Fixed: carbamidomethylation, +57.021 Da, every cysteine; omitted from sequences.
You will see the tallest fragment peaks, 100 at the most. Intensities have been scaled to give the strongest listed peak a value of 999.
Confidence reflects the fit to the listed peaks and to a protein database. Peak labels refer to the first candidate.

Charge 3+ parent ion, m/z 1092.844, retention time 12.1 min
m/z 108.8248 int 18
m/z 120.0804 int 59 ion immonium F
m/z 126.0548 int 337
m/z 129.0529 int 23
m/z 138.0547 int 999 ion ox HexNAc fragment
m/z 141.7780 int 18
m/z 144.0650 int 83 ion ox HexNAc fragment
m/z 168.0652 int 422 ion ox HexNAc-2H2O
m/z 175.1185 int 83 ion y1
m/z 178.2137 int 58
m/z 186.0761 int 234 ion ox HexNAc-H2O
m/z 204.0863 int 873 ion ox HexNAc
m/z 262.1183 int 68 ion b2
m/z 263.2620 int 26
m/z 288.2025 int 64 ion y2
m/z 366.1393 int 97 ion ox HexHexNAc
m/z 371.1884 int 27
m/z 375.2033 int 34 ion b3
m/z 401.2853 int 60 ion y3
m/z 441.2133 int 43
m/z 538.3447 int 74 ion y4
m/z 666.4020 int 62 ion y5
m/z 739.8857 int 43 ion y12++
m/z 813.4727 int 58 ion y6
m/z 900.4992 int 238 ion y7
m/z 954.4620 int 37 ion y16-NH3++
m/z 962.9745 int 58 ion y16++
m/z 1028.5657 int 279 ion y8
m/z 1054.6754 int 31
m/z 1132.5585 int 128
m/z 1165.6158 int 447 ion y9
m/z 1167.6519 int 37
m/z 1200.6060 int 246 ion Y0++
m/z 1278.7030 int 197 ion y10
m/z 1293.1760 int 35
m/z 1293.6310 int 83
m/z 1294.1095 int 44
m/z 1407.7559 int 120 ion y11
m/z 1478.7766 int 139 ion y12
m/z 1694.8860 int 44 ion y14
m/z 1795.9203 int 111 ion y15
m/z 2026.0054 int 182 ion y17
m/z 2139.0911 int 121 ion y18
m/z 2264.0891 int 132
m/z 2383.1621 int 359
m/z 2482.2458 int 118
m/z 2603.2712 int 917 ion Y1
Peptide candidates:
  FNLTETSEAEIHQSFQHLLR plus an N-glycan near 876 Da; its composition is open (probable)

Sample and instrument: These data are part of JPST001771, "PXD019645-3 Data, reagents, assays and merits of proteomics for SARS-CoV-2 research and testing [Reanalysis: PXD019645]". Sample conditions: material: cells. The digesting enzyme was trypsin. Acquisition instrument: Orbitrap Fusion Lumos.